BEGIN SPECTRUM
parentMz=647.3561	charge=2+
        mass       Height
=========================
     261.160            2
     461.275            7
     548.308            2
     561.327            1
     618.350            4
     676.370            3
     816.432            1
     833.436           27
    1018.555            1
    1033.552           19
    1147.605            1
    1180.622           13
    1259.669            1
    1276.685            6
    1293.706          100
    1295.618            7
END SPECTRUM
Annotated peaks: 1293.706 (prec), 833.436 (y8), 1033.552 (y9), 1180.622 (y10), 461.275 (b3), 618.350 (y6), 676.370 (b5), 548.308 (b4), 261.160 (b2), 816.432 (b7-H2O), 1147.605 (b10), 561.327 (y5), 1018.555 (b9)
Top candidate: IFK[+72.0211]SQGTALEK (high, 90%)
Formula: C58H96N14O19
Calculated mass: 1292.6976 Da
Precursor error: +0.0 ppm
Explained intensity: 93%
Bonds covered: 8 of 10
Taxon: Mus musculus
Neutral mass: 1292.698 Da

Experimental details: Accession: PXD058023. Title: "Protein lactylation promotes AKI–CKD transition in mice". Organism(s): Mus musculus. Peptides were generated by digestion with trypsin. The mass spectrometer was timsTOF Pro. The peak lists were processed by MaxQuant, which moves fragments of known charge to their 1+ m/z.